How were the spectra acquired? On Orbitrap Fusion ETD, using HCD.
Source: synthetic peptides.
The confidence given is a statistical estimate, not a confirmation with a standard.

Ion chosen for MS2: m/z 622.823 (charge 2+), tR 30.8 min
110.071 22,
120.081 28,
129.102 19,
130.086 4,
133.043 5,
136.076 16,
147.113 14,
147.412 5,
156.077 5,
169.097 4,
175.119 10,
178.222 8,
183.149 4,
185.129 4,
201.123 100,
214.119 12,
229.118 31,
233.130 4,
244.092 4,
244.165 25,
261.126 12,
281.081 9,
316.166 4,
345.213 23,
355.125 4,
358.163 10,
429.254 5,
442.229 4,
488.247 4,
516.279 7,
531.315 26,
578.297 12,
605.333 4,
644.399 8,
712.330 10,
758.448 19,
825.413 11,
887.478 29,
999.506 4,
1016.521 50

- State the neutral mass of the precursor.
  In daltons, 1243.631, from (m/z − 1.00728) × 2.

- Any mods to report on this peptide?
  Nope.

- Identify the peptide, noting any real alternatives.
  DIEENLSVTPK
Confidence in the match: high

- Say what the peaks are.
  y1-H2O = 129.102, y1-NH3 = 130.086, y1 = 147.113, a2 = 201.123, b2 = 229.118, int. EN = 244.092, y2 = 244.165, y3 = 345.213, b3 = 358.163, y5 = 531.315, y6 = 644.399, y7 = 758.448, y8 = 887.478, y9-NH3 = 999.506, y9 = 1016.521